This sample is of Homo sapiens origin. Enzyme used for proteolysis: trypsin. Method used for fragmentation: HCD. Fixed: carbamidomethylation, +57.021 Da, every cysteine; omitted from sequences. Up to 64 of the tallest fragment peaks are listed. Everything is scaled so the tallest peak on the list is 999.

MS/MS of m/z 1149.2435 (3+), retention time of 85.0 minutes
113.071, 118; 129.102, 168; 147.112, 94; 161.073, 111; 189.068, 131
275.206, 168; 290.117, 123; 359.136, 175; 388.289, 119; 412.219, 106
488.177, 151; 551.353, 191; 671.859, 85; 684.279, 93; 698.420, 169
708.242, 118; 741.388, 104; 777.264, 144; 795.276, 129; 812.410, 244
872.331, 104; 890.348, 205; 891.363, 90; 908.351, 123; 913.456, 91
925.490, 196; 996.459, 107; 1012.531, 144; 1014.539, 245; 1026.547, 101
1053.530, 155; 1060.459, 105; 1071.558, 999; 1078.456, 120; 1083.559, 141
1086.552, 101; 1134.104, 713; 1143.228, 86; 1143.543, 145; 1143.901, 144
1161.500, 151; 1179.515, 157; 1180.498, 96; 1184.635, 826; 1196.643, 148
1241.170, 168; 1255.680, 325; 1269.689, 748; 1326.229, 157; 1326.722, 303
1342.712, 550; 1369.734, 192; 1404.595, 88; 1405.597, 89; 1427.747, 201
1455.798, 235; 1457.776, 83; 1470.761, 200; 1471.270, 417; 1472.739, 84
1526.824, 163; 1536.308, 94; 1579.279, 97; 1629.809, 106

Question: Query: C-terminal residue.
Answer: Lysine [K].

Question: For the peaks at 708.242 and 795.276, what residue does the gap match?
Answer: The residue mass of serine (S) is 87.032, which matches the gap of 87.034.

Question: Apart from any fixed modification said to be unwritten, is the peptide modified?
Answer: None to report.

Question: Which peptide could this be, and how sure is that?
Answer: GMTSESDSIGLTPGEKSELALSALGGCVFYLKK
Certainty: secure

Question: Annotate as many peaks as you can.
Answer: 129.10 y1-H2O, 147.11 y1, 161.07 a2, 189.07 b2, 275.21 y2, 290.12 b3, 359.14 b4-H2O, 388.29 y3, 412.22 PGEK internal, 488.18 b5-H2O, 551.35 y4, 671.86 y12^2, 698.42 y5, 708.24 b7, 777.26 b8-H2O, 795.28 b8, 890.35 b9-H2O, 908.35 b9, 1014.54 y8, 1060.46 b11-H2O, 1071.56 y9, 1078.46 b11, 1086.55 y31^3, 1134.10 y21^2, 1143.23 precursor-H2O^3, 1161.50 b12-H2O, 1179.52 b12, 1184.64 y10, 1241.17 y23^2, 1255.68 y11, 1269.69 y24^2, 1326.23 y25^2, 1326.72 y25^2 isotope, 1342.71 y12, 1369.73 y26^2, 1455.80 y13, 1470.76 y28^2, 1471.27 y28^2 isotope, 1526.82 y14